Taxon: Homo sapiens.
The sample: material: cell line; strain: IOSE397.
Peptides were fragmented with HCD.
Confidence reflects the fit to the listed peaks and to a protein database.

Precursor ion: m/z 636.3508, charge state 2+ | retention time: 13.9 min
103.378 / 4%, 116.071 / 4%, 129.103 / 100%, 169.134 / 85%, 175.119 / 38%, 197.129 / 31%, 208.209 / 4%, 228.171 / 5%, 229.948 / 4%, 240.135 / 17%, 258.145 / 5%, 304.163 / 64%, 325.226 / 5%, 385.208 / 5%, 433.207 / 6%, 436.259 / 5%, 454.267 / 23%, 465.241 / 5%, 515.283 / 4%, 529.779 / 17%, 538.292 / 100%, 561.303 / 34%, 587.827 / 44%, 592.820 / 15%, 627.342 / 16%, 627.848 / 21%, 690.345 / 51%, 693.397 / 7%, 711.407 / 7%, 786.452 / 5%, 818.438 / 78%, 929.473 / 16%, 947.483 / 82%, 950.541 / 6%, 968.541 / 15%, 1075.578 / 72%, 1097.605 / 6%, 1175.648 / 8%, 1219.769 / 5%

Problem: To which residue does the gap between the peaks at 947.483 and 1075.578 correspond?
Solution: Gap: 128.095 | Match: lysine (K) | Residue mass: 128.095

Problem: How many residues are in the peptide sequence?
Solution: 10 residues long.

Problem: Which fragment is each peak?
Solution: 175.12 -> y1+, 304.16 -> y2+, 433.21 -> y3+, 561.30 -> y4+, 690.35 -> y5+, 818.44 -> y6+, 947.48 -> y7+, 1075.58 -> y8+, 538.29 -> y8++, 587.83 -> y9++, 197.13 -> b2+, 325.23 -> b3+, 454.27 -> b4+, 711.41 -> b6+, 968.54 -> b8+, 929.47 -> y7-H2O+, 465.24 -> y7-H2O++, 529.78 -> y8-NH3++, 436.26 -> b4-H2O+, 693.40 -> b6-H2O+, 950.54 -> b8-H2O+, 169.13 -> a2+, 627.34 -> prec-H2O++, 228.17 -> internal VK, 240.14 -> internal KE-H2O, 258.15 -> internal KE, 515.28 -> internal KEKE, 627.85 -> prec-H2O++ isotope

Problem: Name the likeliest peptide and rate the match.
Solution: PVKEKEKEER, probability 90%

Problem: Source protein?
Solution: Proteasome activator complex subunit 1 (PSME1, Q06323), residues 68 to 77.

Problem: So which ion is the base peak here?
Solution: Peak at m/z 538.292, assigned y8++: the last 8 residues (KEKEKEER), charge 2+.